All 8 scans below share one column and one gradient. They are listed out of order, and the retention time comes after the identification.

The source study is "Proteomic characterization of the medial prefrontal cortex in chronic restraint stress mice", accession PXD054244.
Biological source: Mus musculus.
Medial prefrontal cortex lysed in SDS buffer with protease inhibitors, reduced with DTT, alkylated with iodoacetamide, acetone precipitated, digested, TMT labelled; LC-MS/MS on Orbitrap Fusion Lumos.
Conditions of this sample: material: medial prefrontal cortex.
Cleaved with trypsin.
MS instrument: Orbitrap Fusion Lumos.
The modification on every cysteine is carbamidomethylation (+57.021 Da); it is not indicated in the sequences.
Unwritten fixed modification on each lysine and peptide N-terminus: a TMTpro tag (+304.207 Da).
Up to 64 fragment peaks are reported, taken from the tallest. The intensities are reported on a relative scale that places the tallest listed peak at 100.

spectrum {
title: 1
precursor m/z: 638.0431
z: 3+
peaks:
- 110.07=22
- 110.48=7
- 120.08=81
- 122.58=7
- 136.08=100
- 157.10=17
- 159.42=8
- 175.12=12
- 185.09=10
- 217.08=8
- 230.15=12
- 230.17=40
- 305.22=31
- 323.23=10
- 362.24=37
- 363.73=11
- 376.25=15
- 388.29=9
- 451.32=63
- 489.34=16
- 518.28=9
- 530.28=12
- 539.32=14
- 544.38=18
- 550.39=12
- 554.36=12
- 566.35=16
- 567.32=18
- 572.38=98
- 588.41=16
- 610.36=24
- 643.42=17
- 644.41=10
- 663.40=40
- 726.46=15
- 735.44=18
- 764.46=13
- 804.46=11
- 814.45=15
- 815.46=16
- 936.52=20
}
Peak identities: y1 +K 451.32, y2 +D 566.35, y3 +P 663.40, y4 +T 764.46, b1 +G 362.24, b3 +PL 572.38, b4 +Y 735.44, b6 +SN 936.52, b3-H2O 554.36, b5-H2O 804.46, a3 544.38, Y immonium 136.08, cleaved tag 305.22
Ranking:
#1 GPLYSNVLTPDK (99%)
RT: 42.2 min

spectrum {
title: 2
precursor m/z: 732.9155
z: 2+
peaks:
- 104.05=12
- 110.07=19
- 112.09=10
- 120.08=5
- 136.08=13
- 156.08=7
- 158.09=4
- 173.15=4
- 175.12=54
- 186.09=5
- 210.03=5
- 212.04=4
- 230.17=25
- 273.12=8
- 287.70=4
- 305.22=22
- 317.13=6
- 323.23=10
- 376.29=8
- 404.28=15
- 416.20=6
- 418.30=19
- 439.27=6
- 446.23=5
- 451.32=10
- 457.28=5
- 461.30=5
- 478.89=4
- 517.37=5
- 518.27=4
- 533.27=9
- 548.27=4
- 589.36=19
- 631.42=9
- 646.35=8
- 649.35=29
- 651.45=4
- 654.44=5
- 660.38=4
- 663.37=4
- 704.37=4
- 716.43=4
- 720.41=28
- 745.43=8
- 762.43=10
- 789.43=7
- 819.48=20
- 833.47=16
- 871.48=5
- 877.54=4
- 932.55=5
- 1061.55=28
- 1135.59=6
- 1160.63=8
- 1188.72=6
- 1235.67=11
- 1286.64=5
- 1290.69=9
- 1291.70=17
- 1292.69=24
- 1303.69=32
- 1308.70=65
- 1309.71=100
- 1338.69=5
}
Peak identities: y1 +R 175.12, y4 +GVD 446.23, y5 +S 533.27, y6 +I 646.35, y7 +V 745.43, y10 +GQM 1061.55, b1 +V 404.28, b2 +G 461.30, b3 +Q 589.36, b4 +M 720.41, b5 +V 819.48, b6 +I 932.55, b10 1290.69, y1-NH3 158.09, y2-NH3 273.12, a1 376.29, internal-GQM 317.13, internal-GQMV 416.20, M immonium 104.05, R-NH3 immonium 112.09, cleaved tag 305.22
Ranking:
#1 VGQMVISGVDR (99%)
RT: 38.0 min

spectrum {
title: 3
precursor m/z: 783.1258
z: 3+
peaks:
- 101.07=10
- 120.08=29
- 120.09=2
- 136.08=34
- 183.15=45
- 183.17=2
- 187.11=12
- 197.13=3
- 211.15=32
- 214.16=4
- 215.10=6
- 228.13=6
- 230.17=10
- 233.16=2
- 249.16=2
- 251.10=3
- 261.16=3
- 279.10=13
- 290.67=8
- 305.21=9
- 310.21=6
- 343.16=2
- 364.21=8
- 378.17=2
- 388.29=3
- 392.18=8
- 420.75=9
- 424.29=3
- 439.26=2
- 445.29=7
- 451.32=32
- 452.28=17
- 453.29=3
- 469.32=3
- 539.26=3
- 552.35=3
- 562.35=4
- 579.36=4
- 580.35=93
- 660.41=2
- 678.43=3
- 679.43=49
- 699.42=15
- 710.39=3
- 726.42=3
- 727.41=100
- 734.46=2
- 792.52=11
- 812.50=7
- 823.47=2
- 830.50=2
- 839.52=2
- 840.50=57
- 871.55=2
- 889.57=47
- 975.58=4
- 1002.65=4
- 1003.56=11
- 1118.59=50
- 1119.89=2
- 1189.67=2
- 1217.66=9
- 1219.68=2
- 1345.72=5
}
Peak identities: y1 +K 451.32, y3 +VE 679.43, y4 +I 792.52, y5 +P 889.57, y5 2+ 445.29, y6 +L 1002.65, b3 +FQF 727.41, b4 +L 840.50, b5 +Y 1003.56, b6 +D 1118.59, b7 +V 1217.66, b8 +Q 1345.72, y2-H2O 562.35, b3-NH3 710.39, b4-NH3 823.47, a1 424.29, a2 552.35, a3 699.42, a4 812.50, internal-LP-CO 183.15, internal-DV-CO 187.11, internal-LP 211.15, internal-DV 215.10, internal-VQ 228.13, internal-FL-CO 233.16, internal-YD-CO 251.10, internal-FL 261.16, internal-YD 279.10, internal-PIV 310.21, internal-DVQ 343.16, internal-YDV 378.17, internal-LYD 392.18, Q immonium 101.07, F immonium 120.08, Y immonium 136.08, cleaved tag 305.21
Ranking:
#1 FQFLYDVQLPIVEK (99%)
RT: 59.0 min

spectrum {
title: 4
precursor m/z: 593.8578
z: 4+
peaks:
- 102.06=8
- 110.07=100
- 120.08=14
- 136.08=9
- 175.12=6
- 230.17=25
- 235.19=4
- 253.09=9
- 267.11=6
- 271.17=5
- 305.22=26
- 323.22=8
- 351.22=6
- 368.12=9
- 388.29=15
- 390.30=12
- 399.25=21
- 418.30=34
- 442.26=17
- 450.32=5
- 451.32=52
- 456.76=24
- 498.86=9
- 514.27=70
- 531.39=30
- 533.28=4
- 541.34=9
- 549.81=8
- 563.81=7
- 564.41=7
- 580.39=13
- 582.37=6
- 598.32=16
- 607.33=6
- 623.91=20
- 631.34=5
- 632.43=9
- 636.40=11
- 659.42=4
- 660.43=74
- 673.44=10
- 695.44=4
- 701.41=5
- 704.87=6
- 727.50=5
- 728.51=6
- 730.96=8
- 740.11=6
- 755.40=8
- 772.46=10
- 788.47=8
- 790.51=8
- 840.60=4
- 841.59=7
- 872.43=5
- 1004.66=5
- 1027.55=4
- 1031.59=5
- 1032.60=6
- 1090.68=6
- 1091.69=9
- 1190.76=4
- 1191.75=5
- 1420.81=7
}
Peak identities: y1 +K 451.32, y3 2+ +LK 498.86, y4 2+ +Y 580.39, y5 2+ +S 623.91, y6 2+ +V 673.44, y7 2+ +D 730.96, y8 2+ +D 788.47, b1 +I 418.30, b2 +L 531.39, b3 +E 660.43, b4 2+ +H 399.25, b5 2+ +D 456.76, b6 +D 1027.55, b6 2+ 514.27, b7 2+ +V 563.81, b8 2+ +S 607.33, b8-H2O 2+ 598.32, a1 390.30, a3 632.43, internal-HD 253.09, internal-EH 267.11, internal-HDD 368.12, E immonium 102.06, H immonium 110.07, Y immonium 136.08, cleaved tag 305.22
Ranking:
#1 ILEHDDVSYLKK (99%)
RT: 36.5 min

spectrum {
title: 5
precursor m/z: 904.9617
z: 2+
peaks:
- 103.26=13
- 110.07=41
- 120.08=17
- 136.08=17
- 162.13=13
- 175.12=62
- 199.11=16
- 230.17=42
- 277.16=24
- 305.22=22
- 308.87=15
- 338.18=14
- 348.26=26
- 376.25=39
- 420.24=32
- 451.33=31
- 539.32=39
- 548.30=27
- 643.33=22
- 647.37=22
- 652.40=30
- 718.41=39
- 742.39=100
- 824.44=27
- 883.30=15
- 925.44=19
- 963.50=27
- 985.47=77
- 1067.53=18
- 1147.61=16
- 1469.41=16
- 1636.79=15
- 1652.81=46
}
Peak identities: y1 +R 175.12, y2 +Y 338.18, y5 +AFS 643.33, y6 +V 742.39, y8 +QD 985.47, b1 +A 376.25, b2 +Y 539.32, b3 +L 652.40, b5 +GD 824.44, b7 +QD 1067.53, a1 348.26, F immonium 120.08, Y immonium 136.08, cleaved tag 305.22
Ranking:
#1 AYLGDQDVAFSYR (99%)
RT: 41.7 min

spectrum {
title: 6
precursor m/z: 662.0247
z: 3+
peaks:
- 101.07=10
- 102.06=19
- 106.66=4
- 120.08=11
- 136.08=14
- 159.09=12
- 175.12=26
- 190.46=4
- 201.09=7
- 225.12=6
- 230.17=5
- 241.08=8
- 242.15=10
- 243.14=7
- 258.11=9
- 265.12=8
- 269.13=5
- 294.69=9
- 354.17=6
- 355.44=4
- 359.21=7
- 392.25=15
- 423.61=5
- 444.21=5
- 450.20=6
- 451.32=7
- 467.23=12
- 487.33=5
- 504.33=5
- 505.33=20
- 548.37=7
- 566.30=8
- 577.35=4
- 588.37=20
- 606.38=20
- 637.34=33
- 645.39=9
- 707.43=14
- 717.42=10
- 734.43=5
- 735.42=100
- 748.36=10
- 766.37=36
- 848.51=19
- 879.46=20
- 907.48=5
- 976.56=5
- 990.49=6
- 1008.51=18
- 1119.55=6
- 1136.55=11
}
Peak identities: y1 +R 175.12, y3 +YE 467.23, y4 +V 566.30, y5 +A 637.34, y6 +E 766.37, y7 +L 879.46, y8 +E 1008.51, y9 +Q 1136.55, b1 +S 392.25, b2 +L 505.33, b3 +T 606.38, b4 +E 735.42, b5 +L 848.51, b6 +Q 976.56, y3-NH3 450.20, y6-H2O 748.36, y8-H2O 990.49, y9-NH3 1119.55, b2-H2O 487.33, b3-H2O 588.37, b4-H2O 717.42, a4 707.43, internal-EA 201.09, internal-EL-H2O 225.12, internal-LQ 242.15, internal-EL 243.14, internal-QE 258.11, Q immonium 101.07, E immonium 102.06, Y immonium 136.08
Ranking:
#1 SLTELQELEAVYER (99%)
RT: 52.7 min

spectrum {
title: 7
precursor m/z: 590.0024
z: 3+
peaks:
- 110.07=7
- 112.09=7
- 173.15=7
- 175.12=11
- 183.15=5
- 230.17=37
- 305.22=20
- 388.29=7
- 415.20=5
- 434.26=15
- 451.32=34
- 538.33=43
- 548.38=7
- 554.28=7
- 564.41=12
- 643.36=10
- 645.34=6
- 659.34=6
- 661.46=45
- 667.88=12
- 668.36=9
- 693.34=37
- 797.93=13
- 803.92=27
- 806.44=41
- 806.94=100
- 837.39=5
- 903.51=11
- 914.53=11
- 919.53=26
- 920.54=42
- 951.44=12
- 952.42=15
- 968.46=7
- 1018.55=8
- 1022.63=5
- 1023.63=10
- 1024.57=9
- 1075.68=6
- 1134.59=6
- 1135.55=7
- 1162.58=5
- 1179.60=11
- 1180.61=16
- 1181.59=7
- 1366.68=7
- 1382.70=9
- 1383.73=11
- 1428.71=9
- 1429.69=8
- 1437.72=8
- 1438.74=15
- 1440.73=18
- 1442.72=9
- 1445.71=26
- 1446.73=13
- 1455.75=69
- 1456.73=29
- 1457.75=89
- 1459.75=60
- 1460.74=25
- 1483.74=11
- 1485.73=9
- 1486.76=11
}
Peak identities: y1 +K 451.32, y2 +I 564.41, y3 +P 661.46, y7 2+ 538.33, y10 2+ +GSD 667.88, b1 +E 434.26, b4 +GSD 693.34, b6 +SG 837.39, b7 +N 951.44, b8 2+ +R 554.28, b10 2+ +PI 659.34, R-NH3 immonium 112.09, cleaved tag 305.22
Ranking:
#1 EGSDSGNRPIK (99%)
RT: 20.8 min

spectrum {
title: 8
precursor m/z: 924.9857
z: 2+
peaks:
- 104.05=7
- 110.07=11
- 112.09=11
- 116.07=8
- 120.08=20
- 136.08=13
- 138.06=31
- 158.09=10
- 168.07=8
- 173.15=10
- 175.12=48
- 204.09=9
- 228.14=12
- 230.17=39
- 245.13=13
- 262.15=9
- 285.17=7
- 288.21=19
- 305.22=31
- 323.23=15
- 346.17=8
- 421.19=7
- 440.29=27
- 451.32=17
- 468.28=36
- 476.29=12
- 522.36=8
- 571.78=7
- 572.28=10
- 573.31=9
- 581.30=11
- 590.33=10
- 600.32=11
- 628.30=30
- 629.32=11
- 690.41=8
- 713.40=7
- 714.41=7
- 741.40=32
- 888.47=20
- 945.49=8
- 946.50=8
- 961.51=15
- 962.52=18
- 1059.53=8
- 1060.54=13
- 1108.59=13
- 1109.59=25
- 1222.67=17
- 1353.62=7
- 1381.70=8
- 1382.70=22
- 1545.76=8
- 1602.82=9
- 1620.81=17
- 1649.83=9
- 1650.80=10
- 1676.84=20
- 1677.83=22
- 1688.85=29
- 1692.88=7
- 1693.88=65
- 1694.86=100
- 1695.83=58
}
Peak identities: y1 +R 175.12, y2 +S 262.15, y4 +LT 476.29, y5 +N 590.33, y9 961.51, y10 +F 1108.59, y12 +CL 1381.70, b1 +Y 468.28, b2 +C 628.30, b3 +L 741.40, b4 +F 888.47, b5 +G 945.49, b6 +N 1059.53, y1-NH3 158.09, y2-NH3 245.13, y3-NH3 346.17, y5-NH3 573.31, a1 440.29, a2 600.32, a3 713.40, internal-CLF 421.19, R-NH3 immonium 112.09, F immonium 120.08, Y immonium 136.08, cleaved tag 305.22
Ranking:
#1 YCLFGNTVNLTSR (99%)
RT: 46.7 min